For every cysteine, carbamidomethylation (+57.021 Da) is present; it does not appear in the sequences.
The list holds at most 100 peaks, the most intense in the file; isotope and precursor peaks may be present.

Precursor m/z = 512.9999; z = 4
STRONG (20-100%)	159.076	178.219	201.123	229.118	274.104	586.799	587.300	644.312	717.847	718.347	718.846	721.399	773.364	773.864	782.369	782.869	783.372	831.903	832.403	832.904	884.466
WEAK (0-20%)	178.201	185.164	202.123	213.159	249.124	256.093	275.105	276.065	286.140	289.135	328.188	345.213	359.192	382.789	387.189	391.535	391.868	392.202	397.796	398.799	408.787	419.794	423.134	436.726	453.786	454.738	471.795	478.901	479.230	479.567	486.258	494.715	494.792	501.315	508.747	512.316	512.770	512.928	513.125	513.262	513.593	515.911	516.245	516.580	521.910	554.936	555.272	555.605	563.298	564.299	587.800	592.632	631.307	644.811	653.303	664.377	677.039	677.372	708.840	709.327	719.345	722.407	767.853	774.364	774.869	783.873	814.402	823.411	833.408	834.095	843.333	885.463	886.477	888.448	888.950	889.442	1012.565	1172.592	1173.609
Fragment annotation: 159.076 (b2) | 185.164 (internal IV-CO) | 201.123 (internal DI-CO) | 213.159 (internal IV) | 229.118 (internal DI) | 256.093 (b3-H2O) | 274.104 (b3) | 275.105 (b3 isotope) | 276.065 (internal DC) | 286.140 (internal GDI) | 289.135 (internal CK) | 328.188 (y3-NH3) | 345.213 (y3) | 359.192 (a4) | 387.189 (b4) | 391.535 (y9+++) | 391.868 (y9+++ isotope) | 392.202 (y9+++ 2nd isotope) | 423.134 (internal FDC) | 478.901 (y11+++) | 486.258 (b5) | 501.315 (y4) | 508.747 (precursor-NH3++++) | 521.910 (y12+++) | 554.936 (y13+++) | 555.272 (y13+++ isotope) | 555.605 (y13+++ 2nd isotope) | 586.799 (y9++) | 587.300 (y9++ isotope) | 587.800 (y9++ 2nd isotope) | 592.632 (y14+++) | 644.312 (y10++) | 644.811 (y10++ isotope) | 664.377 (y5) | 708.840 (y11-H2O++) | 709.327 (y11-NH3++) | 717.847 (y11++) | 718.347 (y11++ isotope) | 718.846 (y11++ 2nd isotope) | 719.345 (y11++ 3rd isotope) | 721.399 (y6) | 722.407 (y6 isotope) | 773.364 (y12-H2O++) | 773.864 (y12-H2O++ isotope) | 774.364 (y12-H2O++ 2nd isotope) | 774.869 (y12-H2O++ 3rd isotope) | 782.369 (y12++) | 782.869 (y12++ isotope) | 783.372 (y12++ 2nd isotope) | 783.873 (y12++ 3rd isotope) | 831.903 (y13++) | 832.403 (y13++ isotope) | 832.904 (y13++ 2nd isotope) | 833.408 (y13++ 3rd isotope) | 884.466 (y7) | 885.463 (y7 isotope) | 888.448 (y14++) | 888.950 (y14++ isotope) | 1012.565 (y8) | 1172.592 (y9)
Top candidate: TGDIVEFDCKYGYRPTK, secure, 99%
Elemental formula: C91H137N23O29S
Calculated mass: 2047.9673 Da
Precursor error: +1.5 ppm
Intensity explained: 80%
Cleavages seen: 13 of 16
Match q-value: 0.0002
Order not shown by the fragments: T1-G2, P15-K17

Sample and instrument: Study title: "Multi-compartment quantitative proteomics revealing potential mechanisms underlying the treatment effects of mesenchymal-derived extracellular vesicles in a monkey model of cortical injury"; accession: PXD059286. Sample species: Macaca mulatta. Digested with trypsin. Instrument = Orbitrap Fusion Lumos; fragmentation = HCD.